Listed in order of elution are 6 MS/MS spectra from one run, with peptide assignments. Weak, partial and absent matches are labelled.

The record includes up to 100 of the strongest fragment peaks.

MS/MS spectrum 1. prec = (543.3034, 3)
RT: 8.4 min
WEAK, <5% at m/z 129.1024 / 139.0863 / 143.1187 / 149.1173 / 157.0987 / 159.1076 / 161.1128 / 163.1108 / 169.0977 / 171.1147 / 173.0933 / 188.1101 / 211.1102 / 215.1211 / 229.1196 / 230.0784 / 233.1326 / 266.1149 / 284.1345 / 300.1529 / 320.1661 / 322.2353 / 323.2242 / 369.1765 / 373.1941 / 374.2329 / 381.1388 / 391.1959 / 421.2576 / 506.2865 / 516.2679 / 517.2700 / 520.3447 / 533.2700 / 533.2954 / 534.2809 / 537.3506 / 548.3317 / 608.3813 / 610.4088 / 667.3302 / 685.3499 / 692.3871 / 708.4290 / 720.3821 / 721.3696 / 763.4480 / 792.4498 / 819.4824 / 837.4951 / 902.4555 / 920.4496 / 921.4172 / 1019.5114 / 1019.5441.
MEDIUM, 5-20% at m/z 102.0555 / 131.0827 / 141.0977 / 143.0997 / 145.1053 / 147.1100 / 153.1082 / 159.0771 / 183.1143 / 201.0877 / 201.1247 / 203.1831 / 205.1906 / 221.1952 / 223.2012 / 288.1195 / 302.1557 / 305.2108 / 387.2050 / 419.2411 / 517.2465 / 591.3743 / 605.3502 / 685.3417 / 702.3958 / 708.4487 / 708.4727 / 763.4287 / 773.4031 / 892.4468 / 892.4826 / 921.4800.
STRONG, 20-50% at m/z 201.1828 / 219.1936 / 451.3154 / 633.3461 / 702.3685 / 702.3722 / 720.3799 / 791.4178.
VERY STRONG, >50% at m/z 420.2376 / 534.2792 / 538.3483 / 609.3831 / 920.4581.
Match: [+304.2054]-N[+0.9840]NVSAEVASK[+304.2054] [secure, 99%]
Mods: an iTRAQ 8-plex tag on the N-terminus, deamidation on N1 and an iTRAQ 8-plex tag on K10
Chemical formula: C55[13C]14H118N18[15N]2O24
Identified fragments: 102.0555 is E immonium, 131.0827 is int. SA-CO, 159.0771 is int. SA, 173.0933 is int. AE-CO, 201.0877 is int. AE, 201.1247 is int. EV-CO, 229.1196 is int. EV, 288.1195 is int. SAE, 300.1529 is int. AEV, 305.2108 is tag ion, 420.2376 is b1, 451.3154 is y1, 506.2865 is a2, 516.2679 is b2-H2O, 534.2809 is b2, 538.3483 is y2, 591.3743 is y3-H2O, 605.3502 is a3, 609.3831 is y3, 633.3461 is b3, 692.3871 is a4, 702.3722 is b4-H2O, 708.4487 is y4, 720.3821 is b4, 773.4031 is b5-H2O, 791.4178 is b5, 819.4824 is y5-H2O, 837.4951 is y5, 902.4555 is b6-H2O, 920.4581 is b6

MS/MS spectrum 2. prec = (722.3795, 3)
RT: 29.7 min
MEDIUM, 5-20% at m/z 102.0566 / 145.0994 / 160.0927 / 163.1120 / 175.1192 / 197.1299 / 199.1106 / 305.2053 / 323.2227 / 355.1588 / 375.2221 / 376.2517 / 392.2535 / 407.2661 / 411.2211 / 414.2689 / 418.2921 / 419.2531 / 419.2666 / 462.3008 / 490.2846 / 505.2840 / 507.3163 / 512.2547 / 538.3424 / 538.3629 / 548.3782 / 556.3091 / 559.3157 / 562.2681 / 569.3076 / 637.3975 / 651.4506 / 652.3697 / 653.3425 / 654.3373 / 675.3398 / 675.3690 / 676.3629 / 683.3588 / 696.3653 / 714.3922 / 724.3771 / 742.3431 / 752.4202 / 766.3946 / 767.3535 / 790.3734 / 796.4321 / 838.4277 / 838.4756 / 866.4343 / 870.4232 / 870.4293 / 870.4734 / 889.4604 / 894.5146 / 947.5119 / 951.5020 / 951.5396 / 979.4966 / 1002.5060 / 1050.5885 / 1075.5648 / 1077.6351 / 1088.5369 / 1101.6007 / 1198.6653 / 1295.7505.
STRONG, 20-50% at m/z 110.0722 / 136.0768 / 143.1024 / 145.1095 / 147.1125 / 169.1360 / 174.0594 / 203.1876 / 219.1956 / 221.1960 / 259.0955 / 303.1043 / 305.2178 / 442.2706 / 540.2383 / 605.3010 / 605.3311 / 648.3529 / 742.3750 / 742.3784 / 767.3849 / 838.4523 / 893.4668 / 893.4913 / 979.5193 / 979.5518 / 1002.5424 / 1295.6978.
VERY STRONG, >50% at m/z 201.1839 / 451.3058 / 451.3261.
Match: [+304.2054]-NAN[+0.9840]HQPPVLVDLSWNR [probable, 95%]
Mods: an iTRAQ 8-plex tag on the N-terminus and deamidation on N3
Chemical formula: C89[13C]7H149N28[15N]O28
Identified fragments: 110.0722 is H immonium, 175.1192 is y1, 419.2531 is b1, 462.3008 is a2, 490.2846 is b2, 562.2681 is y4, 605.3311 is b3, 648.3529 is y11++, 675.3690 is y5, 724.3771 is b4-H2O, 742.3784 is b4, 790.3734 is y6, 838.4277 is y14++, 870.4293 is b5, 889.4604 is y7, 1002.5424 is y8, 1101.6007 is y9, 1198.6653 is y10, 1295.6978 is y11

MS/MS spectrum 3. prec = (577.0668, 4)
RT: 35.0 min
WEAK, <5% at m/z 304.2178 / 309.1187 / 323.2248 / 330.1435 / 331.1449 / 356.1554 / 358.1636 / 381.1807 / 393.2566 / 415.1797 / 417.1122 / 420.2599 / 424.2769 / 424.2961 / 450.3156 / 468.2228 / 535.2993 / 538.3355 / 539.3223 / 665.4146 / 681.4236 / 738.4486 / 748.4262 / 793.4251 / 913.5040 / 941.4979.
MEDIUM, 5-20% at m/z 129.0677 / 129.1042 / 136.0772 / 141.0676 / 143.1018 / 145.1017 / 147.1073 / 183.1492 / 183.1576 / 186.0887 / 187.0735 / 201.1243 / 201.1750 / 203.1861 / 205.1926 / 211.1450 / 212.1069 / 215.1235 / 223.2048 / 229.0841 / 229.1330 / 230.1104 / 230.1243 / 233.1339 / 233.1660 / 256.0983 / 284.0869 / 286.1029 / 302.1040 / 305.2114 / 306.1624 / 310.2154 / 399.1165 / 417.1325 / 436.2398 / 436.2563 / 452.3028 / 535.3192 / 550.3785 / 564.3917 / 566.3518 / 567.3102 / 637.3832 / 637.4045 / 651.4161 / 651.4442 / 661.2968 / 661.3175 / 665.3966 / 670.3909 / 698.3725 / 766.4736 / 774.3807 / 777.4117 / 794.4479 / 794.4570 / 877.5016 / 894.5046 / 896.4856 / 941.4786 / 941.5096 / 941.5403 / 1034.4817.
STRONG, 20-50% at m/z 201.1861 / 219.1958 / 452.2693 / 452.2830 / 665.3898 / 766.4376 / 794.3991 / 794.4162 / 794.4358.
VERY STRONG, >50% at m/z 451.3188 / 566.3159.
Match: [+304.2054]-FNVEFIAGGATQN[+0.9840]SIK[+304.2054] [probable, 95%]
Mods: an iTRAQ 8-plex tag on the N-terminus, deamidation on N13 and an iTRAQ 8-plex tag on K16
Chemical formula: C90[13C]14H165N25[15N]2O31
Identified fragments: 186.0887 is int. AGG, 305.2114 is tag ion, 451.3188 is y1, 452.2830 is b1, 538.3355 is a2, 564.3917 is y2, 566.3159 is b2, 637.4045 is a3, 651.4442 is y3, 665.3898 is b3, 766.4376 is a4, 766.4736 is y4, 777.4117 is b4-NH3, 794.4358 is b4, 877.5016 is y5-NH3, 894.5046 is y5, 913.5040 is a5, 941.4979 is b5

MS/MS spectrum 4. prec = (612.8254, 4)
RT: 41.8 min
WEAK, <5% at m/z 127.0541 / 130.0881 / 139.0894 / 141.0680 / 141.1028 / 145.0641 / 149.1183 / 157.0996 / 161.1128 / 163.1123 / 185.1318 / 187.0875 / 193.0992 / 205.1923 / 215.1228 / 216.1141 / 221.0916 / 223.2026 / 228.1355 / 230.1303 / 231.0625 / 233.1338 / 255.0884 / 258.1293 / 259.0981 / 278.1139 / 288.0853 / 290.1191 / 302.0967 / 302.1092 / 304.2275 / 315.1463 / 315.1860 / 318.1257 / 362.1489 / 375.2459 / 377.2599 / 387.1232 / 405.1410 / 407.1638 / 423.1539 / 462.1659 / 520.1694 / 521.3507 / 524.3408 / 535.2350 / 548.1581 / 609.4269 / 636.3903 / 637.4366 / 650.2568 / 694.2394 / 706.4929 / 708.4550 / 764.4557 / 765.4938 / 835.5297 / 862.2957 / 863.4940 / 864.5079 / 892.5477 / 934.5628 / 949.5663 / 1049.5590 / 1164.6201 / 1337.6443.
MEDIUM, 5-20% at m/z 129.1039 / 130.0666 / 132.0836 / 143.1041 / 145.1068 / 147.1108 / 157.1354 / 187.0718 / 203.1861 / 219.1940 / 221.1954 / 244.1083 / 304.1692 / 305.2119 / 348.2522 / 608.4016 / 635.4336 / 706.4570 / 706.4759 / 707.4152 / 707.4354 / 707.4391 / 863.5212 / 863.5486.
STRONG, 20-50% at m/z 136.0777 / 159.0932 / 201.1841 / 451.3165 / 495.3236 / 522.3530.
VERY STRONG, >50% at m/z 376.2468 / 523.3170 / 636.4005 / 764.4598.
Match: [+304.2054]-AFIAGVADDN[+0.9840]GYGWAIAK[+304.2054] [favoured, 75%]; [+304.2054]-AFIAGVADDNGYGWAIAK[+304.2054] via the M+1 peak [outside chance, 15%]
The extra dalton could be deamidation or an isotope peak.
Identified fragments under the best match: 136.0777 is Y immonium, 159.0932 is W immonium, 187.0718 is int. AD, 216.1141 is int. GW-CO, 221.0916 is int. GY, 228.1355 is int. AGV, 231.0625 is int. DD, 244.1083 is int. GW, 278.1139 is int. GYG, 302.0967 is int. ADD, 305.2119 is tag ion, 315.1463 is int. GWA, 348.2522 is a1, 376.2468 is b1, 451.3165 is y1, 495.3236 is a2, 522.3530 is y2, 523.3170 is b2, 608.4016 is a3, 635.4336 is y3, 636.4005 is b3, 706.4759 is y4, 707.4391 is b4, 764.4598 is b5, 835.5297 is a6, 863.5212 is b6, 892.5477 is y5, 934.5628 is b7, 949.5663 is y6, 1164.6201 is b9

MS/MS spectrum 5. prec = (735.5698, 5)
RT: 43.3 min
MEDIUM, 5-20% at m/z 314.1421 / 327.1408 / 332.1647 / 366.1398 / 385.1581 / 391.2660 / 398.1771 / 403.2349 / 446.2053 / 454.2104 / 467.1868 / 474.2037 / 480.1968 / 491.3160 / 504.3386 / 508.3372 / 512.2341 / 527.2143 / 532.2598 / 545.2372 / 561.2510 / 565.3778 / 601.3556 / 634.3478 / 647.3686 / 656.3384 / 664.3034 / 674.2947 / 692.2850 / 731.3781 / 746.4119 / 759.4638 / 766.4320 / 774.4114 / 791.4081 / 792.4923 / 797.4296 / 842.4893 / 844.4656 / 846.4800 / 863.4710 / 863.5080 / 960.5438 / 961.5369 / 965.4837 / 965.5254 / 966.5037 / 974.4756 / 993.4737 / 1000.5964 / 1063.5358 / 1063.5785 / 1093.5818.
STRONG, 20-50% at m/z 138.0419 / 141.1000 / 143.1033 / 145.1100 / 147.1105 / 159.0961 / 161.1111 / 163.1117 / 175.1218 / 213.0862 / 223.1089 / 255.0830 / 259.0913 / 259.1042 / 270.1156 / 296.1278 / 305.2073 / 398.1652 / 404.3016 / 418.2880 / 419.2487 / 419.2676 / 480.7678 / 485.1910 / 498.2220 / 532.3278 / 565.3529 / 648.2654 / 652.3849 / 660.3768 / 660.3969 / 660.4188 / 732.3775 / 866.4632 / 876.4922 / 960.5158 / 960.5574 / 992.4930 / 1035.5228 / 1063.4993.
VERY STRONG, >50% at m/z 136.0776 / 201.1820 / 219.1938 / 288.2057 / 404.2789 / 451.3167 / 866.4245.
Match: [+304.2054]-VSQN[+0.9840]GSNAPGDGFAFFIAPTDTTIPPNSGGK[+304.2054] [favoured, 80%]; [+304.2054]-VSQNGSN[+0.9840]APGDGFAFFIAPTDTTIPPNSGGK[+304.2054] [outside chance, 5%]
Positional isomers that this scan does not fully resolve.
Identified fragments under the best match: 404.2789 is b1, 451.3167 is y1, 480.7678 is y7++, 491.3160 is b2, 508.3372 is y2, 565.3529 is y3, 601.3556 is b3-H2O, 652.3849 is y4, 746.4119 is y12++, 766.4320 is y5, 791.4081 is b5, 863.4710 is y6, 960.5158 is y16++, 960.5438 is y7, 974.4756 is b7-H2O, 992.4930 is b7, 1063.5358 is b8

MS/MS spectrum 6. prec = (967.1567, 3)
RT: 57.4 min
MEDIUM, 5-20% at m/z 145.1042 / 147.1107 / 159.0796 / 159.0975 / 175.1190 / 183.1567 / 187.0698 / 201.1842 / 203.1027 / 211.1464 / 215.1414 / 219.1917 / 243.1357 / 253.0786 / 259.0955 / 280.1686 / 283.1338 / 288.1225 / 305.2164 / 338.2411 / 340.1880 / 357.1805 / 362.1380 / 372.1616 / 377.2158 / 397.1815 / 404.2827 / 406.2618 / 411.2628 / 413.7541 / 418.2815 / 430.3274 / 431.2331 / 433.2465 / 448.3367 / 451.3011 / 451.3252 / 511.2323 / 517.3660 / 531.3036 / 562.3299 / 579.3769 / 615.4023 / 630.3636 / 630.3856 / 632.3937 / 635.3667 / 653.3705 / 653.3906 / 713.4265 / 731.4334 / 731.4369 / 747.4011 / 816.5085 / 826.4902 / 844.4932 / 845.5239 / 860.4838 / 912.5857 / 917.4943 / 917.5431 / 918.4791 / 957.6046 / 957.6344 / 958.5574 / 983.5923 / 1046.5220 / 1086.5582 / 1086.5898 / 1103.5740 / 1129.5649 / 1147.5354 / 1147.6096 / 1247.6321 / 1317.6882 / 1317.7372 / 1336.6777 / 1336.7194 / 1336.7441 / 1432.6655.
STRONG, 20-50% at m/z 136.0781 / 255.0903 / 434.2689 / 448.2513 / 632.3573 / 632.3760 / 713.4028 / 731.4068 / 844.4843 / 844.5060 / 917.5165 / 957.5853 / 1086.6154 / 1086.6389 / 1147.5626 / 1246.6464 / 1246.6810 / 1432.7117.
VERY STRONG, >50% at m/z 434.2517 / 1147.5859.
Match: [+304.2054]-EPVTLLEYSMN[+0.9840]AVTEGIDAIATTR [favoured, 75%]; [+304.2054]-EPVTLLEYSMNAVTEGIDAIATTR via the M+1 peak [outside chance, 15%]
The extra dalton could be deamidation or an isotope peak.
Identified fragments under the best match: 136.0781 is Y immonium, 175.1190 is y1, 187.0698 is int. N[+0.9840]A, 203.1027 is int. TT, 243.1357 is int. LE, 377.2158 is y3, 406.2618 is a1, 411.2628 is int. PVTL, 431.2331 is y4-NH3, 434.2517 is b1, 448.2513 is y4, 531.3036 is b2, 630.3856 is b3, 632.3760 is y6, 653.3906 is int. PVTLLE, 713.4028 is b4-H2O, 731.4334 is b4, 747.4011 is y7, 816.5085 is a5, 826.4902 is b5-H2O, 844.5060 is b5, 860.4838 is y8, 917.4943 is y9, 957.5853 is b6, 1086.6389 is b7, 1129.5649 is y11-H2O, 1147.5859 is y11, 1246.6810 is y12, 1317.6882 is y13, 1336.7194 is b9, 1432.7117 is y14

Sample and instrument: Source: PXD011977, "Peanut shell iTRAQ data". Organism: Arachis hypogaea. Sample conditions: run type: fraction series; material: shell; extract: high-pH reversed-phase peptide fraction; itraq channels: mixed treatment conditions. Proteolysis was carried out with trypsin. What were the spectra measured on? TripleTOF 5600.